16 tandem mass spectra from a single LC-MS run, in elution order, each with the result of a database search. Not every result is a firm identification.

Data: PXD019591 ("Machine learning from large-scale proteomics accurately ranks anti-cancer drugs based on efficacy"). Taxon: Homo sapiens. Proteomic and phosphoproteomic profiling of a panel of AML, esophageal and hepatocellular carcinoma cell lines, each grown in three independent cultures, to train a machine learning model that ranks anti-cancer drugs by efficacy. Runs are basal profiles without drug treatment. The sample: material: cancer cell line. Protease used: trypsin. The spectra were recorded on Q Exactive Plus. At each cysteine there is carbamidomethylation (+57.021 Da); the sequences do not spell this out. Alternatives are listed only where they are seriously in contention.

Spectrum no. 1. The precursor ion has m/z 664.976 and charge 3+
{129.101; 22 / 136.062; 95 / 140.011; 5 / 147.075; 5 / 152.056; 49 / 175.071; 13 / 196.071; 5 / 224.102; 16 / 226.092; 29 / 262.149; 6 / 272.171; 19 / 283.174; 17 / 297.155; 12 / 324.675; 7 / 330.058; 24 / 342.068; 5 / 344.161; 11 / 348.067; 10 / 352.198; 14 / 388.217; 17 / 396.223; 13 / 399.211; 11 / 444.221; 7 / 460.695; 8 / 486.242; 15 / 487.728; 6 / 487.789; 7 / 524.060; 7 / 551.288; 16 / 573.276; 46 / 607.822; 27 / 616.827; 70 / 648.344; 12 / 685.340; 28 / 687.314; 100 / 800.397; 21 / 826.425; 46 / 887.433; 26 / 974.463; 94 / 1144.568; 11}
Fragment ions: 262.15 [y2 +SR]; 399.21 [y3 +H]; 486.24 [y4 +S]; 573.28 [y5 +S]; 687.31 [y6 +N]; 344.16 [y6²⁺]; 800.40 [y7 +L]; 887.43 [y8 +S]; 444.22 [y8²⁺]; 974.46 [y9 +S]; 487.73 [y9²⁺]; 1144.57 [y11 +AV]; 685.34 [y13²⁺ +PQ]; 826.43 [y16²⁺ +PGK]; 551.29 [y16³⁺]; 175.07 [b2 +SS]; 342.07 [b3 +S(ph)]; 460.70 [b9²⁺]; 147.08 [a2]; 283.17 [int PGK]; 297.16 [int PQA]; 396.22 [int PQAV]
Proposed peptide: SSS(ph)PGKPQAVSSLNSSHSR
Estimated confidence: very likely, 95%
Other contenders: none
Chemical formula: C77H130N27O33P
Theoretical neutral mass: 1991.9062 Da
Share of listed intensity explained: 54%
From protein: AF4/FMR2 family member 4 (AFF4, Q9UHB7)
Position in protein: 178-196
Species: Homo sapiens

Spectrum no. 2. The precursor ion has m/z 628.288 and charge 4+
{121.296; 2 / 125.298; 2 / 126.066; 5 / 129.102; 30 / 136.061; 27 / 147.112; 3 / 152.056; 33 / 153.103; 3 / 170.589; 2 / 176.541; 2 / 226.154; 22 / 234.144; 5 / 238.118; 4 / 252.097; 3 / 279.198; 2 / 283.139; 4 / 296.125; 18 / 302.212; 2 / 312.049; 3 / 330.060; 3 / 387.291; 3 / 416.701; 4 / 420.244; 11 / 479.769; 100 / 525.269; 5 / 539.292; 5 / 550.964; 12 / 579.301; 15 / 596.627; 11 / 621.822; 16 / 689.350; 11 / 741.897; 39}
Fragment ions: 147.11 [y1 +K]; 234.14 [y2 +S]; 420.24 [y4 +VS]; 689.35 [y7 +PGD]; 479.77 [y9²⁺ +LR]; 741.90 [y14²⁺]; 550.96 [y16³⁺ +PA]; 129.10 [y1-H2O]; 296.13 [b3-H3PO4]; 226.15 [int PK]; 525.27 [int PKPSD]
Proposed peptide: T(ph)PDGNKS(ph)PAPKPSDLRPGDVSSK
Estimated confidence: very likely, 85%
Other contenders: none
Chemical formula: C99H166N30O42P2
Theoretical neutral mass: 2509.1251 Da
Share of listed intensity explained: 63%
From protein: Caldesmon (CALD1, Q05682)
Position in protein: 753-775
Species: Homo sapiens

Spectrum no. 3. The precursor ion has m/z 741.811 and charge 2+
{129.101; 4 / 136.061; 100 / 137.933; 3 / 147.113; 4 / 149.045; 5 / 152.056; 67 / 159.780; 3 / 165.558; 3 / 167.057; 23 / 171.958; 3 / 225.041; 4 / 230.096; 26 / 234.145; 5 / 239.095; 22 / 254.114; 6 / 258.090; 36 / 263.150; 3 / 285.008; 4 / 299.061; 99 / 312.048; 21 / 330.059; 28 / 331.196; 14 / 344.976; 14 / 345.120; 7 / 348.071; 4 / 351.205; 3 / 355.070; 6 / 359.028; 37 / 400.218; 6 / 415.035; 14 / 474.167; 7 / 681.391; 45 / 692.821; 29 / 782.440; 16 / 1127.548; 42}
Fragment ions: 147.11 [y1 +K]; 234.15 [y2 +S]; 331.20 [y3 +P]; 258.09 [b2 +PC]; 345.12 [b3 +S]; 474.17 [b4 +E]; 129.10 [y1-H2O]; 400.22 [y4-H3PO4]; 681.39 [y7-H3PO4]; 782.44 [y8-H3PO4]; 1127.55 [y11-H3PO4]; 230.10 [a2]; 692.82 [precursor-H3PO4²⁺]
Proposed peptide: PCSEETPAIS(ph)PSK
Estimated confidence: near certain, 98%
Other contenders: none
Chemical formula: C58H96N15O26PS
Theoretical neutral mass: 1481.6109 Da
Share of listed intensity explained: 34%
From protein: Isoform 2 of Deoxyuridine 5'-triphosphate nucleotidohydrolase, mitochondrial (DUT, P33316-2)
Position in protein: 2-14
Species: Homo sapiens

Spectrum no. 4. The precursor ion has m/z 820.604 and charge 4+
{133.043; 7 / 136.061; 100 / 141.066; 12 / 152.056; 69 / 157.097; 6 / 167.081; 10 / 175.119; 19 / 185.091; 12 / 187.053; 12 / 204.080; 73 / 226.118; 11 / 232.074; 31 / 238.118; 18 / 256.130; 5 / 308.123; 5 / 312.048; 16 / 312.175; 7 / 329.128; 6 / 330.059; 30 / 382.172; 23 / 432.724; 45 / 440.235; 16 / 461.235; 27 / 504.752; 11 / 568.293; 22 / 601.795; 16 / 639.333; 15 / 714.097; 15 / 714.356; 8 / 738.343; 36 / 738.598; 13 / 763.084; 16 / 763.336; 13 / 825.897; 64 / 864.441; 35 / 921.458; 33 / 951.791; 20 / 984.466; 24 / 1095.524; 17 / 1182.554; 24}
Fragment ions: 175.12 [y1 +R]; 312.18 [y2 +H]; 440.24 [y3 +Q]; 568.29 [y4 +Q]; 639.33 [y5 +A]; 864.44 [y7 +PQ]; 432.72 [y7²⁺]; 921.46 [y8 +G]; 461.24 [y8²⁺]; 504.75 [y9²⁺ +S]; 1095.52 [y10 +S]; 1182.55 [y11 +S]; 825.90 [y17²⁺]; 232.07 [b2 +CA]; 329.13 [b3 +P]; 133.04 [a1]; 204.08 [a2]; 157.10 [int VG]; 167.08 [int PS-H2O]; 185.09 [int PS]; 226.12 [int PQ]; 238.12 [int APS-H2O]; 256.13 [int APS]
Proposed peptide: CAPSAGS(ph)PAAAVGRES(ph)PGAAATSSSGPQAQQHR
Estimated confidence: toss-up, 55%
Other contenders: CAPS(ph)AGS(ph)PAAAVGRESPGAAATSSSGPQAQQHR, long shot, 15%; CAPS(ph)AGSPAAAVGRES(ph)PGAAATSSSGPQAQQHR, long shot, 15%
Positional isomers that this scan does not fully resolve.
From protein: 7SK snRNA methylphosphate capping enzyme (MEPCE, Q7L2J0)
Position in protein: 54-86
Species: Homo sapiens

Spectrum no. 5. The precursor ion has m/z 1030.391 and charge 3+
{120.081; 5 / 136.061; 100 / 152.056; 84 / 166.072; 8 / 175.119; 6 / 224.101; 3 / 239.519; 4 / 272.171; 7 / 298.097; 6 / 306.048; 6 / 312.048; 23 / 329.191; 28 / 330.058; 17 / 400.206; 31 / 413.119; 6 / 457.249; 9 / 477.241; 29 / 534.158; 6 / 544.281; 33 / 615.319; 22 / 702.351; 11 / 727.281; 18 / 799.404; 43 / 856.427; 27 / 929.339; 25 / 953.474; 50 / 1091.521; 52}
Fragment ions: 175.12 [y1 +R]; 272.17 [y2 +P]; 329.19 [y3 +G]; 457.25 [y4 +Q]; 544.28 [y5 +S]; 615.32 [y6 +A]; 702.35 [y7 +S]; 799.40 [y8 +P]; 400.21 [y8²⁺]; 856.43 [y9 +G]; 953.47 [y10 +P]; 477.24 [y10²⁺]; 298.10 [b2 +HC]; 413.12 [b3 +D]; 727.28 [b6 +SIN]; 929.34 [b8 +SD]; 120.08 [F immonium]
Proposed peptide: HCDSINSDFGSESGGCGDSS(ph)PGPSASQGPR
Estimated confidence: toss-up, 45%
Other contenders: HCDSINSDFGSESGGCGDS(ph)SPGPSASQGPR, long shot, 15%; HCDSINSDFGS(ph)ESGGCGDSSPGPSASQGPR, long shot, 15%; HCDSINSDFGSES(ph)GGCGDSSPGPSASQGPR, long shot, 10%
Positional isomers that this scan does not fully resolve.
From protein: Serine/threonine-protein kinase Nek9 (NEK9, Q8TD19)
Position in protein: 10-39
Species: Homo sapiens

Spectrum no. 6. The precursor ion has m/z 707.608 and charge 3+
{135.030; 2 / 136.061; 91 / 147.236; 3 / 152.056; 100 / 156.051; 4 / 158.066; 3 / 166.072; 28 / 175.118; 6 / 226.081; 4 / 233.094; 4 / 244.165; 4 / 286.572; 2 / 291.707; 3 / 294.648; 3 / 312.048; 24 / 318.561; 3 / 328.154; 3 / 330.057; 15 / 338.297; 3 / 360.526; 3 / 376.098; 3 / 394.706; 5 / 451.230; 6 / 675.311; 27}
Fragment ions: 175.12 [y1 +R]; 451.23 [y3 +FE]; 294.65 [y4²⁺ +H]; 675.31 [y5 +S]; 394.71 [y6²⁺ +I]; 226.08 [b2 +(pyro)-QN]
Proposed peptide: (pyro)-QNCSQHESS(ph)PDISHFER
Estimated confidence: toss-up, 55%
Other contenders: (pyro)-QNCSQHES(ph)SPDISHFER, long shot, 20%; (pyro)-QNCS(ph)QHESSPDISHFER, long shot, 15%
Positional isomers that this scan does not fully resolve.
From protein: Interleukin-6 receptor subunit beta (IL6ST, P40189)
Position in protein: 817-833
Species: Homo sapiens

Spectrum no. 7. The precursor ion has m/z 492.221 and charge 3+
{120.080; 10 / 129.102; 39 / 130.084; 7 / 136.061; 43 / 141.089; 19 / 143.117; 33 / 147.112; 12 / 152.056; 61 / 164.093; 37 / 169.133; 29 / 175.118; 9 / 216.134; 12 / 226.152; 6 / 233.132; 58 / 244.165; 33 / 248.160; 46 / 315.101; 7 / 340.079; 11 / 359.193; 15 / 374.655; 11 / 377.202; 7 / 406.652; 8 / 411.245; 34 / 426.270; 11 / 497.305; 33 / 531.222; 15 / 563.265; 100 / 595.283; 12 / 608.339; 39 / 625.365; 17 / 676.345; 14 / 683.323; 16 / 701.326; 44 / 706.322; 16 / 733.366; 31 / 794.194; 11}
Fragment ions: 147.11 [y1 +K]; 248.16 [y2 +T]; 377.20 [y3 +E]; 563.27 [y5 +AD]; 676.35 [y6 +I]; 733.37 [y7 +G]; 216.13 [b2 +SK]; 315.10 [b5²⁺ +S(ph)MD]; 129.10 [y1-H2O]; 130.08 [y1-NH3]; 359.19 [y3-H2O]; 531.22 [b5-H3PO4]; 701.33 [b7-H3PO4]
Proposed peptide: SKS(ph)MDLGIADETK
Estimated confidence: likely, 80%
Other contenders: S(ph)KSMDLGIADETK, long shot, 20%
Positional isomers that this scan does not fully resolve.
From protein: Partitioning defective 3 homolog (PARD3, Q8TEW0)
Position in protein: 850-862
Species: Homo sapiens

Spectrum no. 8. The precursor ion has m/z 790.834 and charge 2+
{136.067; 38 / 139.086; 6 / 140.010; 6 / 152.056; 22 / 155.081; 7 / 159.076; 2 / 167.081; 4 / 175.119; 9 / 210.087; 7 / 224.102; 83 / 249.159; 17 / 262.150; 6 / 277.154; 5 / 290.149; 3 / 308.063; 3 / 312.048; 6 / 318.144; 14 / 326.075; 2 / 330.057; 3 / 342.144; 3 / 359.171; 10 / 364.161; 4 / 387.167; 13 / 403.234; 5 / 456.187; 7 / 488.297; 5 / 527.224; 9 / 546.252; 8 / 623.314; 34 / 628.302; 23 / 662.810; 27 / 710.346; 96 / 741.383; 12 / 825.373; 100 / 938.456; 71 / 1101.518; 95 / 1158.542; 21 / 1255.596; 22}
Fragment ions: 175.12 [y1 +R]; 262.15 [y2 +S]; 623.31 [y5 +PTY]; 710.35 [y6 +S]; 825.37 [y7 +D]; 938.46 [y8 +I]; 1101.52 [y9 +Y]; 1158.54 [y10 +G]; 1255.60 [y11 +P]; 628.30 [y11²⁺]; 159.08 [b2 +AS]; 326.08 [b3 +S(ph)]; 662.81 [y12-H3PO4²⁺]; 308.06 [b3-H2O]; 155.08 [int PG]; 249.16 [int YI-CO]; 277.15 [int YI]; 318.14 [int PGY]; 546.25 [int PGYID]
Proposed peptide: ASS(ph)PGYIDSPTYSR
Estimated confidence: near certain, 99%
Other contenders: none
Chemical formula: C65H98N17O27P
Theoretical neutral mass: 1579.6556 Da
Share of listed intensity explained: 70%
From protein: Actin-binding LIM protein 3 (ABLIM3, O94929)
Position in protein: 371-384
Species: Homo sapiens

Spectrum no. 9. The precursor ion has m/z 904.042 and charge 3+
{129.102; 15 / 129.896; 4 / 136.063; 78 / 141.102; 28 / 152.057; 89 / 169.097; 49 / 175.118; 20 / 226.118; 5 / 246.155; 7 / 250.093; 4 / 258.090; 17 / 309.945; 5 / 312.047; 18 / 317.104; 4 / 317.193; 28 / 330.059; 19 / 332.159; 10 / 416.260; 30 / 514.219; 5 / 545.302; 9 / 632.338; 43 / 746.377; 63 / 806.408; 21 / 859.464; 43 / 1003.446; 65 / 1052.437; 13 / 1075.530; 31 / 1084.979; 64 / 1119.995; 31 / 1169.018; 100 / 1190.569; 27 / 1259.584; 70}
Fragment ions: 175.12 [y1 +R]; 246.16 [y2 +A]; 317.19 [y3 +A]; 416.26 [y4 +V]; 545.30 [y5 +E]; 632.34 [y6 +S]; 746.38 [y7 +N]; 859.46 [y8 +L]; 1075.53 [y10 +SE]; 1190.57 [y11 +D]; 1052.44 [y19²⁺]; 1259.58 [y12-H3PO4]; 1003.45 [y19-H3PO4²⁺]; 1084.98 [y20-H3PO4²⁺]; 1169.02 [y22-H3PO4²⁺]; 258.09 [b3-H2O]; 141.10 [int PA-CO]; 169.10 [int PA]; 332.16 [int PAY]
Proposed peptide: GSMPAYSGNNMDKS(ph)DSELNSEVAAR
Estimated confidence: very likely, 90%
Other contenders: GSMPAYS(ph)GNNMDKSDSELNSEVAAR, long shot, 5%
Positional isomers that this scan does not fully resolve.
Chemical formula: C105H169N32O46PS2
Theoretical neutral mass: 2709.1048 Da
Share of listed intensity explained: 71%
From protein: Plasma membrane ascorbate-dependent reductase CYBRD1 (CYBRD1, Q53TN4)
Position in protein: 247-271
Species: Homo sapiens

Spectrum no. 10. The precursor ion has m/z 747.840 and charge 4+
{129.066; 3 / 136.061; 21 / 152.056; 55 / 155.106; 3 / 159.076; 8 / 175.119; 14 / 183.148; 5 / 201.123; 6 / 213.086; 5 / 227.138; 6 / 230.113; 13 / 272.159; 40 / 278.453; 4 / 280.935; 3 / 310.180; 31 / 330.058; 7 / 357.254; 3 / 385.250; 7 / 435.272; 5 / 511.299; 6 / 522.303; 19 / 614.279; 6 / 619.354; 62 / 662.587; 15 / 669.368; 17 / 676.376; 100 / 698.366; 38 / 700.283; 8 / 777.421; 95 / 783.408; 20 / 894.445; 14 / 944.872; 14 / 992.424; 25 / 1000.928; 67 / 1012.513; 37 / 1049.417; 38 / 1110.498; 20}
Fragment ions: 175.12 [y1 +R]; 435.27 [y3 +FI]; 522.30 [y4 +S]; 619.35 [y5 +P]; 310.18 [y5²⁺]; 676.38 [y6 +G]; 777.42 [y7 +T]; 614.28 [b6]; 700.28 [b18³⁺]; 1000.93 [b18-H3PO4²⁺]; 183.15 [a2]; 159.08 [int TG]; 213.09 [int PD]; 272.16 [int ITG]
Proposed peptide: LPDSSNKIEEDRCSNS(ph)ADITGPSFIR
Estimated confidence: toss-up, 45%
Other contenders: LPDSSNKIEEDRCS(ph)NSADITGPSFIR, long shot, 35%; LPDS(ph)SNKIEEDRCSNSADITGPSFIR, long shot, 5%; LPDSS(ph)NKIEEDRCSNSADITGPSFIR, long shot, 5%
Positional isomers that this scan does not fully resolve.
From protein: Rho GTPase-activating protein 29 (ARHGAP29, Q52LW3)
Position in protein: 506-531
Species: Homo sapiens

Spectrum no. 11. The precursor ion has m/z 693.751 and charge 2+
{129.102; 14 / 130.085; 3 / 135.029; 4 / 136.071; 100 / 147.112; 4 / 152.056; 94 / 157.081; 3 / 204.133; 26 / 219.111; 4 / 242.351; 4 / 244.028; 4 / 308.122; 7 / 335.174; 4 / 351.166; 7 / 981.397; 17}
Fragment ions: 147.11 [y1 +K]; 204.13 [y2 +G]; 335.17 [y3 +M]; 308.12 [b3 +SGY]; 129.10 [y1-H2O]; 130.09 [y1-NH3]; 981.40 [y9-H3PO4]
Proposed peptide: SGYM(ox)S(ph)DSDLMGK
Estimated confidence: toss-up, 60%
Other contenders: SGYMS(ph)DSDLM(ox)GK, long shot, 20%; SGYMSDS(ph)DLM(ox)GK, long shot, 10%
Positional isomers that this scan does not fully resolve.
From protein: Neuron navigator 1 (NAV1, Q8NEY1)
Position in protein: 387-398
Species: Homo sapiens

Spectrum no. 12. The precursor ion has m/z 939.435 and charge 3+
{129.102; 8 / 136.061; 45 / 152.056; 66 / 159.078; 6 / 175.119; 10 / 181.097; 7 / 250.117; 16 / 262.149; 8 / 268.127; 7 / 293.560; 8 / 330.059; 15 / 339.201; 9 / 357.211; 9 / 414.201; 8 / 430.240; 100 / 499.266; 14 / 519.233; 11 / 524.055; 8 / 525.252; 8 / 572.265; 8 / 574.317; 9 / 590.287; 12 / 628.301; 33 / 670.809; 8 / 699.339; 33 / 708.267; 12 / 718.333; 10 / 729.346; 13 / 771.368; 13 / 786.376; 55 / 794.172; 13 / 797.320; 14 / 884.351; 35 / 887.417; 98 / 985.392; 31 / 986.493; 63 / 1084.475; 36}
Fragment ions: 175.12 [y1 +R]; 262.15 [y2 +S]; 430.24 [y4 +PA]; 797.32 [y7 +AES(ph)]; 884.35 [y8 +S]; 985.39 [y9 +T]; 1084.48 [y10 +V]; 159.08 [b2 +GT]; 519.23 [b6]; 590.29 [b7 +A]; 718.33 [b8 +Q]; 499.27 [y5-H3PO4]; 628.30 [y6-H3PO4]; 708.27 [y6-H2O]; 699.34 [y7-H3PO4]; 786.38 [y8-H3PO4]; 887.42 [y9-H3PO4]; 986.49 [y10-H3PO4]; 414.20 [b5-H2O]; 572.27 [b7-H2O]; 771.37 [b9-H2O]; 357.21 [int VASV]
Proposed peptide: GTTATSAQANSTPTSVASVVTSAES(ph)PASR
Estimated confidence: very likely, 90%
Other contenders: none
Chemical formula: C110H187N34O50P
Theoretical neutral mass: 2815.2873 Da
Share of listed intensity explained: 72%
From protein: Transcriptional repressor p66-alpha (GATAD2A, Q86YP4)
Position in protein: 316-344
Species: Homo sapiens

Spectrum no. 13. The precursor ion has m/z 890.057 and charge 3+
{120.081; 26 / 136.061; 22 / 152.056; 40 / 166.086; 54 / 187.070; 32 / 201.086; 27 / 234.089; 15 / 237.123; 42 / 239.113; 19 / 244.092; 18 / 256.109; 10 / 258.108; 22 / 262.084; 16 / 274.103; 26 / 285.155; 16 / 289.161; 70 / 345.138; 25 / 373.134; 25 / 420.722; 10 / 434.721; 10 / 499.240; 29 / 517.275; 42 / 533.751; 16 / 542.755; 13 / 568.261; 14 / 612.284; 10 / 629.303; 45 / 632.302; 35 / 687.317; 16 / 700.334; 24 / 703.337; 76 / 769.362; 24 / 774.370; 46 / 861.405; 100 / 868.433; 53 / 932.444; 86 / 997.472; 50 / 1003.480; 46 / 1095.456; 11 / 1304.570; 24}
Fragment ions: 289.16 [y2 +NR]; 517.28 [y4 +LD]; 632.30 [y5 +D]; 703.34 [y6 +A]; 774.37 [y7 +A]; 861.41 [y8 +S]; 932.44 [y9 +A]; 1003.48 [y10 +A]; 1304.57 [y13 +GDE]; 262.08 [b2 +CT]; 687.32 [b7]; 234.09 [a2]; 187.07 [int AD]; 201.09 [int EA]; 244.09 [int AGD]; 258.11 [int AAD]; 345.14 [int SAAD]; 373.13 [int AGDE]
Proposed peptide: CTPGTGLGTS(ph)PALAGDEAASAADLDNR
Estimated confidence: likely, 75%
Other contenders: CTPGTGLGT(ph)SPALAGDEAASAADLDNR, long shot, 10%
Positional isomers that this scan does not fully resolve.
From protein: Insulin receptor substrate 1 (IRS1, P35568)
Position in protein: 494-520
Species: Homo sapiens

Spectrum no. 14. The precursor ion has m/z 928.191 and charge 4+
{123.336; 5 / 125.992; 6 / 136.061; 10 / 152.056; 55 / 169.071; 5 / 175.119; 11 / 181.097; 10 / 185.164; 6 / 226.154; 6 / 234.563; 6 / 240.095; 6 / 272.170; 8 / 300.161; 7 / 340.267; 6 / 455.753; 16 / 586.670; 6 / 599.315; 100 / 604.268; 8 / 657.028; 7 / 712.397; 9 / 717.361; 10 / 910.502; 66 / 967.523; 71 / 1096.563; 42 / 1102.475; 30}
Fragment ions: 175.12 [y1 +R]; 272.17 [y2 +P]; 599.32 [y5 +PET]; 300.16 [y5²⁺]; 712.40 [y6 +L]; 910.50 [y8 +PT]; 455.75 [y8²⁺]; 967.52 [y9 +G]; 1096.56 [y10 +E]; 226.15 [int PK]
Proposed peptide: SCLS(ph)PKPPQGQEQQGQEDEVVLVEGPTLPETPR
Estimated confidence: long shot, 35%
Other contenders: S(ph)CLSPKPPQGQEQQGQEDEVVLVEGPTLPETPR, long shot, 25%
Positional isomers that this scan does not fully resolve.

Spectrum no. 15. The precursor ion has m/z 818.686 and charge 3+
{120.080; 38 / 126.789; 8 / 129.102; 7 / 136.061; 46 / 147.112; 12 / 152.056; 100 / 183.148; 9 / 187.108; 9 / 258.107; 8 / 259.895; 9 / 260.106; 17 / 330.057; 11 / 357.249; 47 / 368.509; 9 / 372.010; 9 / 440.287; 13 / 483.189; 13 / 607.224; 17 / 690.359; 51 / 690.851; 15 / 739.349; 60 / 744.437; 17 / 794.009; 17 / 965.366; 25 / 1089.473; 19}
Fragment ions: 147.11 [y1 +K]; 357.25 [y3 +PI]; 1089.47 [y9]; 260.11 [b2 +MQ]; 607.22 [b5 +EAM(ox)]; 965.37 [b8 +TQE]; 129.10 [y1-H2O]; 440.29 [y4-H3PO4]; 120.08 [F immonium]
Proposed peptide: MQEAM(ox)TQEVSDVFSDTTT(ph)PIK
Estimated confidence: likely, 80%
Other contenders: MQEAM(ox)TQEVSDVFS(ph)DTTTPIK, long shot, 5%
Positional isomers that this scan does not fully resolve.
From protein: Vinculin (VCL, P18206)
Position in protein: 587-607
Species: Homo sapiens

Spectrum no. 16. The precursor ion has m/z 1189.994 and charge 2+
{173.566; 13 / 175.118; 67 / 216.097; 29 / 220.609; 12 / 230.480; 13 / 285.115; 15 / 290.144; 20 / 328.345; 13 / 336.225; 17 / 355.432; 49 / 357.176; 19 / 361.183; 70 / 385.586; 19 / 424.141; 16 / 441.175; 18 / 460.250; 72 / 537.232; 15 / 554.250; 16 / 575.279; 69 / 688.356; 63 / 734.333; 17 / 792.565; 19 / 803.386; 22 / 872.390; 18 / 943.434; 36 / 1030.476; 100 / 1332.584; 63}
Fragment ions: 175.12 [y1 +R]; 290.14 [y2 +D]; 361.18 [y3 +A]; 460.25 [y4 +V]; 575.28 [y5 +D]; 688.36 [y6 +L]; 803.39 [y7 +D]; 216.10 [b2 +SQ]; 943.43 [y9-H3PO4]; 1030.48 [y10-H3PO4]; 1332.58 [y13-H3PO4]; 285.12 [b3-H2O]
Proposed peptide: SQSSSLLDMGNMSAS(ph)DLDVADR
Estimated confidence: very likely, 85%
Other contenders: SQSSSLLDMGNMS(ph)ASDLDVADR, long shot, 10%
Positional isomers that this scan does not fully resolve.
Chemical formula: C90H152N27O42PS2
Theoretical neutral mass: 2377.9767 Da
Share of listed intensity explained: 70%
From protein: Exocyst complex component 1 (EXOC1, Q9NV70)
Position in protein: 487-508
Species: Homo sapiens